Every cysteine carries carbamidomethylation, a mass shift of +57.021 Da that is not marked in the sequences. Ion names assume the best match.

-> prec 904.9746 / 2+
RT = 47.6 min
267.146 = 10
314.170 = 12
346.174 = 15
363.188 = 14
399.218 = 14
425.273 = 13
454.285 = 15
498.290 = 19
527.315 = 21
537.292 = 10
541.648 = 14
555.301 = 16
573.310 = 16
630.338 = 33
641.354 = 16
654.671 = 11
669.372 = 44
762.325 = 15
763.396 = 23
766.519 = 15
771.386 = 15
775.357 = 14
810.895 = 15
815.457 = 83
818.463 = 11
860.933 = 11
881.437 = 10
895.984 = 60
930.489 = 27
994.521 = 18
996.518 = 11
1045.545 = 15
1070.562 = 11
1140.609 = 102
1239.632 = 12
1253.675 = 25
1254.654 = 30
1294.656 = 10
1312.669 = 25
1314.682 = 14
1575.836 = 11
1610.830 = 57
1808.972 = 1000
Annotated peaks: y3 = 363.188 | y6 = 630.338 | y8 = 815.457 | y9 = 930.489 | y11 = 1140.609 | y12 = 1254.654 | y16 = 1610.830 | b3 = 314.170 | b5 = 498.290 | b10 = 994.521 | b16 = 1575.836 | y13-NH3 = 1294.656 | prec-H2O++ = 895.984 | prec = 1808.972
Top hit: VVDALGNPIDGKGPIESK
Probability: 90%
Could also be: -
Modifications: none
Theoretical neutral mass: 1807.9680 Da
Intensity explained: 76%

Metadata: Enzyme: trypsin. Spectra from timsTOF Pro.